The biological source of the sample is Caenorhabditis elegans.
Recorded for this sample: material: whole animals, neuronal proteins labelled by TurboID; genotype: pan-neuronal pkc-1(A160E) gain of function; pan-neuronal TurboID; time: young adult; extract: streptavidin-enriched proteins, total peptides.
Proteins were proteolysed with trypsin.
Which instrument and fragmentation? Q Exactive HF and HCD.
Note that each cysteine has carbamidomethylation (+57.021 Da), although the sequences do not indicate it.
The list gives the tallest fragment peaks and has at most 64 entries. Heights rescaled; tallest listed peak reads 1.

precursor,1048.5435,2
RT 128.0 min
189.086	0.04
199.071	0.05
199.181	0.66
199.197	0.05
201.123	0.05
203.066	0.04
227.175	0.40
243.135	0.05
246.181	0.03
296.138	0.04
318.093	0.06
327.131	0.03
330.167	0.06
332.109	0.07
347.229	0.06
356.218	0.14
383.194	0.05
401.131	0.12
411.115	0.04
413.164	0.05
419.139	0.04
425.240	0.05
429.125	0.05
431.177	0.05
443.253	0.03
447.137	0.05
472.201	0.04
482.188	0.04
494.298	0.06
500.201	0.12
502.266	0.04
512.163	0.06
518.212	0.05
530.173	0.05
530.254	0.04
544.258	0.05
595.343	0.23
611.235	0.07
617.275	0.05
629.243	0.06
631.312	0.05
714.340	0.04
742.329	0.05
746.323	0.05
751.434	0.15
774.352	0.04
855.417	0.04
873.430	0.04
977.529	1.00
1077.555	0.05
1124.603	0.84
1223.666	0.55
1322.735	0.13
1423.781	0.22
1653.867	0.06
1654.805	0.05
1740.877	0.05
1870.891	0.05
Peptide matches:
1. LIESN[+0.9840]DTVVFPEGVTFTVK (high)
Elemental formula: C96H150N20O32
Calculated monoisotopic mass: 2095.0725 Da
Precursor mass error: -0.0 ppm
Matched intensity: 78%
Protein: Large ribosomal subunit protein uL6 (rpl-9, Q95Y90)
Position in protein: 3-21
Organism: Caenorhabditis elegans
Neutral mass: 2095.072 Da
Residues the ladder does not order: N5-D6, P11-E12, G13-V14, V18-K19
Explained peaks: 199.181 (a2); 201.123 (internal-TV); 203.066 (internal-SN[+0.9840]); 227.175 (b2); 243.135 (internal-IE); 246.181 (y2); 318.093 (internal-SN[+0.9840]D); 330.167 (internal-IES); 332.109 (internal-ESN[+0.9840]); 347.229 (y3); 356.218 (b3); 383.194 (internal-PEGV); 419.139 (internal-SN[+0.9840]DT); 425.240 (b4-H2O); 431.177 (internal-N[+0.9840]DTV); 443.253 (b4); 447.137 (internal-ESN[+0.9840]D); 494.298 (y4); 595.343 (y5); 631.312 (internal-PEGVTF); 751.434 (y7); 774.352 (b7); 855.417 (b8-H2O); 977.529 (y9); 1124.603 (y10); 1223.666 (y11); 1322.735 (y12); 1423.781 (y13); 1740.877 (y16)